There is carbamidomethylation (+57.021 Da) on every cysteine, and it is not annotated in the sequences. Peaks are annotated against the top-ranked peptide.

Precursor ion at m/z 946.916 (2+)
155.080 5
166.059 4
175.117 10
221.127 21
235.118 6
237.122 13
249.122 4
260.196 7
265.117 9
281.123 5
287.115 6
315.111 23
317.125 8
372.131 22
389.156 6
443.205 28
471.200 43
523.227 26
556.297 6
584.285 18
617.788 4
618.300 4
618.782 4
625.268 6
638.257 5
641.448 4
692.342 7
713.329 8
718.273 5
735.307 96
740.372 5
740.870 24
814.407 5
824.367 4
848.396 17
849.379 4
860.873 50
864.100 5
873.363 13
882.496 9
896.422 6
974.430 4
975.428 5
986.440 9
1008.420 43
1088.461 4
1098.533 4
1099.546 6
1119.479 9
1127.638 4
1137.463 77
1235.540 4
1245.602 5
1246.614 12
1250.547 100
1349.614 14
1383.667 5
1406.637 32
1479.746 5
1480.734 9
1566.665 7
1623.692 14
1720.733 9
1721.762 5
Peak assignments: 175.117 y1 +R, 523.227 y4 +CTS, 638.257 y5 +D, 735.307 y6 +P, 848.396 y7 +I, 1008.420 y8 +C, 1137.463 y9 +E, 1250.547 y10 +I, 1349.614 y11 +V, 1406.637 y12 +G, 1566.665 y13 +C, 1623.692 y14 +G, 1720.733 y15 +P, 860.873 y15++, 155.080 b2-H2O, 625.268 b7-H2O, 315.111 int PGC, 317.125 int CGV, 372.131 int PGCG, 471.200 int PGCGV, 584.285 int PGCGVI
Shortlist:
1. TAPGCGVIECIPDCTSR (99%)
PTMs: only the fixed ones
Formula: C75H125N23O28S3
Calculated mass: 1891.8227 Da
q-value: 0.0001
Observed mass: 1891.817 Da
Cleavage: one end was not made by the enzyme

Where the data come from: Sample species: Homo sapiens. Recorded for this sample: material: retinal pigment epithelium, organelle-enriched fraction; clinical group: early AMD (Minnesota Grading System stage 2). Cleaved with trypsin. The instrument used was Orbitrap Fusion Lumos.